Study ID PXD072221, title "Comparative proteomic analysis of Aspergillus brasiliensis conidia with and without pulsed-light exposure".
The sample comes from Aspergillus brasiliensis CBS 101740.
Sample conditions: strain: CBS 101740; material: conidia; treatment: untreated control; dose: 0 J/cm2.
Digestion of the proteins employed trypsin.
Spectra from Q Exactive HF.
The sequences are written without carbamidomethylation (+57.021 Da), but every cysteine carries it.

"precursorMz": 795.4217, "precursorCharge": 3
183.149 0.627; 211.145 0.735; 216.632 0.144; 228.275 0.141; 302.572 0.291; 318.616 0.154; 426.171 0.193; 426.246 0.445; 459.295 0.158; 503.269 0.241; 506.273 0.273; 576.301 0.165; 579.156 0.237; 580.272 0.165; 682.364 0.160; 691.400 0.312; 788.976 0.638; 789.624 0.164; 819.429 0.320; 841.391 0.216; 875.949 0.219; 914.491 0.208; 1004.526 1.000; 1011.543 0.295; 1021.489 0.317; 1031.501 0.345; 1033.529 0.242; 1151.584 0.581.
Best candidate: IPIYFSQGDLVFPTDHKGPPR
Probability: 0.90
Formula: C112H166N28O30
Theoretical neutral mass: 2383.2325 Da
Share of listed intensity explained: 49%
From protein: Uncharacterized protein (ASPBRDRAFT_52813, A0A1L9UTF4)
Protein's organism: Aspergillus brasiliensis
Precursor neutral mass: 2383.243 Da
Order not shown by the fragments: I1-P2, I3-F5, S6-D9, L10-V11, P13-D15, H16-K17, G18-R21
Labelled peaks:
- 183.149: a2
- 211.145: b2
- 426.246: y4
- 576.301: y10(2+)
- 691.400: y6
- 875.949: y16(2+)
- 1004.526: y9
- 1021.489: b9
- 1151.584: y10